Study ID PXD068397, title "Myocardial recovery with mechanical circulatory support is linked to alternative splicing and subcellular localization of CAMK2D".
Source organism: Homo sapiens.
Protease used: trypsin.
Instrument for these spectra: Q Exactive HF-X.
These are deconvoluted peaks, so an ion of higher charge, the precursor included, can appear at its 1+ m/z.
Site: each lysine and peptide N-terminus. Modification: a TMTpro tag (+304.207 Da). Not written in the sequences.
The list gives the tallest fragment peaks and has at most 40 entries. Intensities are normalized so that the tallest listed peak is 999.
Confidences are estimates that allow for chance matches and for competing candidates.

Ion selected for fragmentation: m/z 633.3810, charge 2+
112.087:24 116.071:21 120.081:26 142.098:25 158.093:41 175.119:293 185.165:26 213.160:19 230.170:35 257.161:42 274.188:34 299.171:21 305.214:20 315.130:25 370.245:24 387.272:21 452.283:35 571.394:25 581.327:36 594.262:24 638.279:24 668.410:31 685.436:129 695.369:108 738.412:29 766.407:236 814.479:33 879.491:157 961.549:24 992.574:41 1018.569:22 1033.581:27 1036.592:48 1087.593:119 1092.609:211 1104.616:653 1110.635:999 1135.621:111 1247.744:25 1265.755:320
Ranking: {"FQ[Deamidated]NALLVR": 0.98}
Formula: C52[13C]7H97N13[15N]2O15
Calculated mass: 1264.7464 Da
Precursor mass error: +0.8 ppm
Share of listed intensity explained: 42%
Observed mass: 1264.747 Da
Order not fixed by the main ion series: none
Ion assignments: y1 (175.119); y2 (274.188); y3 (387.272); y5 (571.394); y6 (685.436); y7 (814.479); b1 (452.283); b2 (581.327); b3 (695.369); b4 (766.407); b5 (879.491); b6 (992.574); y1-NH3 (158.093); y2-NH3 (257.161); y3-NH3 (370.245); y6-NH3 (668.410); a4 (738.412); parent (1265.755); internal NAL (299.171); internal Q[Deamidated]NA (315.130); R-NH3 immonium (112.087); F immonium (120.081); intact tag (305.214)